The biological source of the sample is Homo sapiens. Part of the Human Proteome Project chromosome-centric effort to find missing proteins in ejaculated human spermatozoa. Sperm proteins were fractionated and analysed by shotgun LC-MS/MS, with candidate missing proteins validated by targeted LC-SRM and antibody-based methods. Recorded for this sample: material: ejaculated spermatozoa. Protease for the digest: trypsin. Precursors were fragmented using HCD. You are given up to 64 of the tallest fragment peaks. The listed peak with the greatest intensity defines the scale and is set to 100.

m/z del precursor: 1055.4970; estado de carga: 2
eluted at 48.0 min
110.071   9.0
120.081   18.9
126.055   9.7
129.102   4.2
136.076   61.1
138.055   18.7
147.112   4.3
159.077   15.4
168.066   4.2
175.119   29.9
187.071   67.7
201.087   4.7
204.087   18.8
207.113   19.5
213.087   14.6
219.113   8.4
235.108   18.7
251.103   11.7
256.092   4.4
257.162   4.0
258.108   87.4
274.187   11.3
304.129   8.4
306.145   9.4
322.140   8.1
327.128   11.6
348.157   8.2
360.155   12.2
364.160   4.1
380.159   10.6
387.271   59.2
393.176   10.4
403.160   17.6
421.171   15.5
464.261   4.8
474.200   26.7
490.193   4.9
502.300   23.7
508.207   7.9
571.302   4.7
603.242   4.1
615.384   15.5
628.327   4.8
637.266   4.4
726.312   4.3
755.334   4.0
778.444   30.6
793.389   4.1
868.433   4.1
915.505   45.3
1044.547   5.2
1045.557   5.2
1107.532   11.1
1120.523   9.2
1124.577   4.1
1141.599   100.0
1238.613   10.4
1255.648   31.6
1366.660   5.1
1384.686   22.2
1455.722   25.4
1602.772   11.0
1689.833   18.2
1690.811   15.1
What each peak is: 175.119 [y1] | 274.187 [y2] | 387.271 [y3] | 502.300 [y4] | 615.384 [y5] | 778.444 [y6] | 915.505 [y7] | 1044.547 [y8] | 1141.599 [y9] | 571.302 [y9(2+)] | 1255.648 [y10] | 628.327 [y10(2+)] | 1384.686 [y11] | 1455.722 [y12] | 1689.833 [y14] | 187.071 [b2] | 258.108 [b3] | 421.171 [b4] | 508.207 [b5] | 726.312 [b7] | 257.162 [y2-NH3] | 1124.577 [y9-NH3] | 1238.613 [y10-NH3] | 1366.660 [y11-H2O] | 793.389 [y13-NH3(2+)] | 403.160 [b4-H2O] | 490.193 [b5-H2O] | 637.266 [b6-H2O] | 159.077 [a2] | 393.176 [a4] | 201.087 [internal-AE] | 207.113 [internal-AY-CO] | 219.113 [internal-FA] | 235.108 [internal-AY] | 251.103 [internal-YS] | 304.129 [internal-AYS-H2O] | 306.145 [internal-AAY] | 322.140 [internal-AYS] | 348.157 [internal-FAE] | 364.160 [internal-PEH] | 755.334 [internal-PEHYID] | 110.071 [imm H] | 120.081 [imm F] | 136.076 [imm Y] | 1045.557 [y8 iso1]
Interpretation: DAAYSFAENPEHYIDIVR - secure, 99%
Molecular formula: C95H136N24O31
Theoretical neutral mass: 2108.9803 Da
Explained intensity: 82%
Cleavages seen: 16 of 17
Protein: Cilia- and flagella-associated protein 206 (CFAP206, Q8IYR0)
Location: 454-471
Organism: Homo sapiens
Neutral mass: 2108.979 Da